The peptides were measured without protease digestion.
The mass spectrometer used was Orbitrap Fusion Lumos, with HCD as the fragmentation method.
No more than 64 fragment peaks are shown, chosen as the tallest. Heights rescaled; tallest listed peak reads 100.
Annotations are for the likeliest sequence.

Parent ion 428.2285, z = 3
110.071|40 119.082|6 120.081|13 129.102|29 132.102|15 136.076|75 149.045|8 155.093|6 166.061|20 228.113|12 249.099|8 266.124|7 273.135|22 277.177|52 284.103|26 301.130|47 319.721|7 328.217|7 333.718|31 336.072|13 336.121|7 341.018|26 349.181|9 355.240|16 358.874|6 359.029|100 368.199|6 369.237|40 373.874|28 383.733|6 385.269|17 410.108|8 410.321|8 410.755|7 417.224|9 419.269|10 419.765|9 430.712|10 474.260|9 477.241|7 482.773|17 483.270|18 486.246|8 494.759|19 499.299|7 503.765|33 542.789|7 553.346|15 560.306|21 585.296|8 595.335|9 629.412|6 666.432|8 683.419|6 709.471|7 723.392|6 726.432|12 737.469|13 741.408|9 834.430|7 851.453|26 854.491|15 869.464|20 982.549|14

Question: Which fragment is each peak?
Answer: 132.10 y1, 726.43 y5, 854.49 y6, 982.55 y7, 560.31 y8²⁺, 373.87 y8³⁺, 301.13 b2, 430.71 b6²⁺, 483.27 y7-NH3²⁺, 273.14 a2, 595.34 FRYK internal, 110.07 imm H, 120.08 imm F, 136.08 imm Y

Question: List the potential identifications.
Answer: YHQQFRYKL - very strong